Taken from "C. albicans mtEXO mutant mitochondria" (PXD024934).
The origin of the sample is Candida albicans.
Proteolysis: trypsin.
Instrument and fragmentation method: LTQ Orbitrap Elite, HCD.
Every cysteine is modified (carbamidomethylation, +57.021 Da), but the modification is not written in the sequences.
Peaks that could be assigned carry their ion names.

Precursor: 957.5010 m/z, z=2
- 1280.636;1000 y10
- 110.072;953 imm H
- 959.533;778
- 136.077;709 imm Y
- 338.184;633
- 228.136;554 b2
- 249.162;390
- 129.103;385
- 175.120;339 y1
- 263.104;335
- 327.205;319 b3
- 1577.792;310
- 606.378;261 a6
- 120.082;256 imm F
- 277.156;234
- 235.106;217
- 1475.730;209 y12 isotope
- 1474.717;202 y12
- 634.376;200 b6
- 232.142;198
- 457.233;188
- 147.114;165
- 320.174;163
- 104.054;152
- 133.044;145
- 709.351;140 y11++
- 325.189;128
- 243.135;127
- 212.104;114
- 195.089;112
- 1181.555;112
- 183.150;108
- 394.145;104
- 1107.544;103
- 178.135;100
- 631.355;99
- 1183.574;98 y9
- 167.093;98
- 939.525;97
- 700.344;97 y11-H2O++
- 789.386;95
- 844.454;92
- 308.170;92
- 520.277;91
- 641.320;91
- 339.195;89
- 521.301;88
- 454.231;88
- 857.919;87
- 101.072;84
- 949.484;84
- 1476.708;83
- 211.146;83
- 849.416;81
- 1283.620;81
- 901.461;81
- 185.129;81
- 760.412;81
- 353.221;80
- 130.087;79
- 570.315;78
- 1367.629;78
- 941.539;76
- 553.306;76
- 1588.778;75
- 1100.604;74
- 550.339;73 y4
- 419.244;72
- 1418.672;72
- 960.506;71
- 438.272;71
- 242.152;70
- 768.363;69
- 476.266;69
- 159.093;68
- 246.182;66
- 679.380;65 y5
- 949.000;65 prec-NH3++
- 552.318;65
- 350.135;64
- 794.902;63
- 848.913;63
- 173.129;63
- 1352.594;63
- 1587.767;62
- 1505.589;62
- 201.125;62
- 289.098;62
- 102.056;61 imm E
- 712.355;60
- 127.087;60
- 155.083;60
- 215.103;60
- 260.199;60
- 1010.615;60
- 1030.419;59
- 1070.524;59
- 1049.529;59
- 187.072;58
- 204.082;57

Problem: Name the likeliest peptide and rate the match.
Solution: {"INVLGHPNNFEEYVLR": 0.99}

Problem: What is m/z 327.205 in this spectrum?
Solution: The signal at m/z 327.205 is annotated b3: the first 3 residues (INV), charge 1+.

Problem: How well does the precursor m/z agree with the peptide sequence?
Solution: A theoretical m/z of 957.4970 puts the error at +4.1 ppm.

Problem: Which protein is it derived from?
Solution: Triacylglycerol lipase (CAALFM_C104640WA, A0A1D8PDD7), residues 57 to 72.